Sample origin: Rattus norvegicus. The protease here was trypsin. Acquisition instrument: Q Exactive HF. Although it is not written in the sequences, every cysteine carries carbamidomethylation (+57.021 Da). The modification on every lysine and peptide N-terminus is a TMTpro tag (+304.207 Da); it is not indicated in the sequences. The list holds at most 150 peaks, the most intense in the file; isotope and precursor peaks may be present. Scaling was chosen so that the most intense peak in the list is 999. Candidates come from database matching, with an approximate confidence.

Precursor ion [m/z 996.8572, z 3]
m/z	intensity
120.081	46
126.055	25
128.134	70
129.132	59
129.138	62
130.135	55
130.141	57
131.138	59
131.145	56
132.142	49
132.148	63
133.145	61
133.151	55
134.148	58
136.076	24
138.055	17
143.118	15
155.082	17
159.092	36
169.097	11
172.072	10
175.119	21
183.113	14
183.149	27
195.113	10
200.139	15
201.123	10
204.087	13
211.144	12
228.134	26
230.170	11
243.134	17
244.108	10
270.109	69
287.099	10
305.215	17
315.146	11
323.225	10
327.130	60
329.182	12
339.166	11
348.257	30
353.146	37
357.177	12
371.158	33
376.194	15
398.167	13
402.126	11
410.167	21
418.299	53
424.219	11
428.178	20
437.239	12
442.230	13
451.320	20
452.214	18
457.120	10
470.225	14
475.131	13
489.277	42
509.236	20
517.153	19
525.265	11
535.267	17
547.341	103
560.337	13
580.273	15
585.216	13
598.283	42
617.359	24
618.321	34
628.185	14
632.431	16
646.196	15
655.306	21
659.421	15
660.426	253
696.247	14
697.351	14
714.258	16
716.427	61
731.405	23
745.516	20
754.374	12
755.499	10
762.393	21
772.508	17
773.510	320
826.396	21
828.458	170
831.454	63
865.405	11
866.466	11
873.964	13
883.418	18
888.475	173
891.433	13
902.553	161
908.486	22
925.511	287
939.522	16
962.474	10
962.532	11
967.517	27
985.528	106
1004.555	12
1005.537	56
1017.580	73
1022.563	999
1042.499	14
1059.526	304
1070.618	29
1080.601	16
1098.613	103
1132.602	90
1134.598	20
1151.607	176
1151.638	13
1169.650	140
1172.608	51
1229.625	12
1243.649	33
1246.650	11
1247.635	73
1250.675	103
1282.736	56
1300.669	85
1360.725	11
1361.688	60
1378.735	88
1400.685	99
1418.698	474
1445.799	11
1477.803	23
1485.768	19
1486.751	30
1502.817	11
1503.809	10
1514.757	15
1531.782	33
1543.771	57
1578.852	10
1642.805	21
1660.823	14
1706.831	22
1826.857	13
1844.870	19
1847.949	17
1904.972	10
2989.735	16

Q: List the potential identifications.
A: PSAGVDGPLALYGWGALPAENISLCR
Confidence: 0.99
Alternative assignments: n/a

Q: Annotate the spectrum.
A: 1059.526 y9, 888.475 b7, 1169.650 b10, 985.528 b8, 1098.613 b9, 1300.669 y12, 128.134 reporter, 270.109 int. DGP, 132.148 reporter, 831.454 b6, 129.138 reporter, 133.145 reporter, 716.427 b5, 131.138 reporter, 129.132 reporter, 134.148 reporter, 130.141 reporter, 1543.771 y14, 1282.736 b11, 131.145 reporter, 130.135 reporter, 133.151 reporter, 1172.608 y10, 132.142 reporter, 159.092 imm(W), 1243.649 y11, 1486.751 y13, 1070.618 a9, 967.517 b8-H2O, 228.134 int. AGV, 136.076 imm(Y), 617.359 b4, 1706.831 y15, 762.393 y6, 175.119 y1, 535.267 y4, 305.215 whole tag, 1080.601 b9-H2O, 1042.499 y9-NH3, 560.337 b3, 891.433 y7, 1151.638 b10-H2O, 357.177 int. ENI, 1502.817 b13, 1445.799 b12, 525.265 int. PAENI, 315.146 int. WGA, 339.166 int. ENI-H2O, 962.474 y8, 1503.809 b13 M+1